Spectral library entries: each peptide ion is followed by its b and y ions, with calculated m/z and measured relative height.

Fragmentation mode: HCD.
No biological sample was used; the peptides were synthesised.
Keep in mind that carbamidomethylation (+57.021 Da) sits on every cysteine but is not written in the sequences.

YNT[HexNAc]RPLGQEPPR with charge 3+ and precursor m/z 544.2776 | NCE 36
```text
	175.1190; 24 "y1"
	272.1717; 4 "y2"
	278.1135; 13 "b2"
	369.2245; 100 "y3"
	447.2456; 7 "y8(2+)"
	498.2671; 4 "y4"
	626.3256; 2 "y5"
	683.3471; 13 "y6"
	796.4312; 2 "y7"
	893.4839; 56 "y8"
```

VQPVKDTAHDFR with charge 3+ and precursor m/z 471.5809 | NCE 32
```text
	175.1190; 8 "y1"
	228.1343; 40 "b2"
	287.6403; 14 "y4(2+)"
	322.1874; 100 "y2"
	323.1588; 1 "y5(2+)"
	373.6826; 6 "y6(2+)"
	431.1961; 5 "y7(2+)"
	437.2143; 13 "y3"
	495.2436; 53 "y8(2+)"
	544.7778; 21 "y9(2+)"
	574.2732; 17 "y4"
	593.3042; 69 "y10(2+)"
	645.3104; 10 "y5"
	746.3580; 27 "y6"
	861.3849; 44 "y7"
	989.4799; 37 "y8"
	1088.5483; 7 "y9"
```

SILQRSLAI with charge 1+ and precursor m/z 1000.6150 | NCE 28
```text
	201.1234; 21 "b2"
	314.2074; 14 "b3"
	442.2660; 18 "b4"
	559.3562; 23 "y5"
	598.3671; 100 "b5"
	685.3992; 29 "b6"
	687.4148; 10 "y6"
	798.4832; 27 "b7"
	800.4988; 16 "y7"
	869.5203; 81 "b8"
```

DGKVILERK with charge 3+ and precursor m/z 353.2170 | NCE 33
```text
	147.1128; 8 "y1"
	152.1106; 13 "y2(2+)"
	173.0557; 4 "b2"
	273.1739; 13 "y4(2+)"
	301.1506; 25 "b3"
	303.2139; 25 "y2"
	329.7159; 9 "y5(2+)"
	379.2502; 15 "y6(2+)"
	400.2191; 66 "b4"
	432.2565; 89 "y3"
	443.2976; 5 "y7(2+)"
	471.8084; 19 "y8(2+)"
	513.3031; 23 "b5"
	545.3406; 100 "y4"
	658.4246; 29 "y5"
	757.4930; 16 "y6"
```

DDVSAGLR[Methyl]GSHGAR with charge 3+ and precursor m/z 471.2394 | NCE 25
```text
	231.0612; 11 "b2"
	330.1296; 4 "b3"
	417.1616; 2 "b4"
	462.7597; 13 "y9(2+)"
	498.2783; 21 "y10(2+)"
	541.7943; 100 "y11(2+)"
	591.3286; 37 "y12(2+)"
	648.8420; 2 "y13(2+)"
```

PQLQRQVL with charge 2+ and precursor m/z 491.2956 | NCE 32
```text
	132.1019; 17 "y1"
	226.1186; 5 "b2"
	231.1703; 11 "y2"
	312.1848; 22 "b5(2+)"
	339.2027; 1 "b3"
	376.2141; 23 "b6(2+)"
	425.7483; 6 "b7(2+)"
	623.3624; 55 "b5"
	643.3886; 3 "y5"
	751.4210; 100 "b6"
	756.4727; 8 "y6"
	850.4894; 16 "b7"
	884.5312; 4 "y7"
```

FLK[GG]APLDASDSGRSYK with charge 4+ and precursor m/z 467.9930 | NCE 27
```text
	147.1128; 5 "y1"
	252.1525; 2 "b3(2+)"
	261.1598; 9 "b2"
	287.6710; 3 "b4(2+)"
	310.1761; 1 "y2"
	324.1578; 1 "y9(3+)"
	336.1974; 7 "b5(2+)"
	349.1850; 12 "y6(2+)"
	392.7394; 1 "b6(2+)"
	397.2082; 4 "y3"
	406.6985; 6 "y7(2+)"
	432.5457; 17 "y12(3+)"
	450.2145; 30 "y8(2+)"
	485.7331; 40 "y9(2+)"
	503.2976; 4 "b3"
	536.9374; 13 "y14(3+)"
	543.2465; 100 "y10(2+)"
	574.3348; 17 "b4"
	574.6321; 5 "y15(3+)"
	599.7886; 20 "y11(2+)"
	610.3307; 3 "y5"
	648.3149; 33 "y12(2+)"
	671.3875; 3 "b5"
	683.8335; 8 "y13(2+)"
	697.3628; 9 "y6"
	812.3897; 7 "y7"
	899.4218; 8 "y8"
	970.4589; 2 "y9"
	1085.4858; 2 "y10"
```